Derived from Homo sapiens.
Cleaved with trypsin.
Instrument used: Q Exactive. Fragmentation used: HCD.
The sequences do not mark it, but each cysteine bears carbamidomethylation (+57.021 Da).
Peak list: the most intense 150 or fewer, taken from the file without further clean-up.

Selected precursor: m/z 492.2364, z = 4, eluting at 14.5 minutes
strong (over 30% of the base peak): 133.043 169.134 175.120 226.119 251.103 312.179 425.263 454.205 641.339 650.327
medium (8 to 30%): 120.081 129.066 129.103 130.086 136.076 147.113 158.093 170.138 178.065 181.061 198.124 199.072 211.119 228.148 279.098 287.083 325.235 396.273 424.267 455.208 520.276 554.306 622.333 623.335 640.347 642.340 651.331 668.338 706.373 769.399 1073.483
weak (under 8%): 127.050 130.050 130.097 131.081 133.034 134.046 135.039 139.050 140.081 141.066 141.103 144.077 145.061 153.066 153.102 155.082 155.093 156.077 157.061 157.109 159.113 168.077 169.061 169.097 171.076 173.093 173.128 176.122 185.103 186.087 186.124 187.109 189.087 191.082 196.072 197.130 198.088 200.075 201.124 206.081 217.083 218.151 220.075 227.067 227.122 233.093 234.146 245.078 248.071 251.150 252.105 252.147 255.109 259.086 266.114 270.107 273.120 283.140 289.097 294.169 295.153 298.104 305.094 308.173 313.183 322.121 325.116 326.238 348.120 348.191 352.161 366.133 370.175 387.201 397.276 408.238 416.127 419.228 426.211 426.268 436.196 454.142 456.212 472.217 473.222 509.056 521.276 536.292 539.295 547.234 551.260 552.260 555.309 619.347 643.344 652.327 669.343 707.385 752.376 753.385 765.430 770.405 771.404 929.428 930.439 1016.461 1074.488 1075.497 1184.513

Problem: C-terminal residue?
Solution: R, arginine.

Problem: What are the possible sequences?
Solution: EDARPVPQGSCQSELHR
How sure: confident

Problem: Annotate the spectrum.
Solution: 175.120: y1, 312.179: y2, 425.263: y3, 554.306: y4, 641.339: y5, 769.399: y6, 929.428: y7, 1016.461: y8, 1073.483: y9, 245.078: b2, 472.217: b4, 668.338: b6, 157.109: y1-H2O, 158.093: y1-NH3, 294.169: y2-H2O, 295.153: y2-NH3, 408.238: y3-NH3, 536.292: y4-H2O, 752.376: y6-NH3, 1184.513: y10-NH3, 227.067: b2-H2O, 298.104: b3-H2O, 454.205: b4-H2O, 551.260: b5-H2O, 650.327: b6-H2O, 217.083: a2, 640.347: a6, 255.109: QGS-H2O internal, 273.120: QGS internal, 283.140: PQG internal, 287.083: GSC-H2O internal, 305.094: GSC internal, 370.175: PQGS internal, 424.267: ARPV internal, 133.043: imm(C(cam)), 134.046: imm(C(cam)) iso1, 176.122: y1 iso1, 313.183: y2 iso1, 426.268: y3 iso1, 455.208: b4-H2O iso1, 456.212: b4-H2O iso2, 473.222: b4 iso1, 552.260: b5-H2O iso1, 555.309: y4 iso1, 642.340: y5 iso1, 643.344: y5 iso2, 651.331: b6-H2O iso1, 669.343: b6 iso1, 753.385: y6-NH3 iso1, 770.405: y6 iso1, 771.404: y6 iso2, 930.439: y7 iso1, 1074.488: y9 iso1, 1075.497: y9 iso2

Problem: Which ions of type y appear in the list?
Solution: y1, y2, y3, y4, y5, y6, y7, y8 and y9.

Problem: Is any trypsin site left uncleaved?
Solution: No site was missed.

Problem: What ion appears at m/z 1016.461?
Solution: For m/z 1016.461, the assignment is y8: the last 8 residues (SCQSELHR), charge 1+.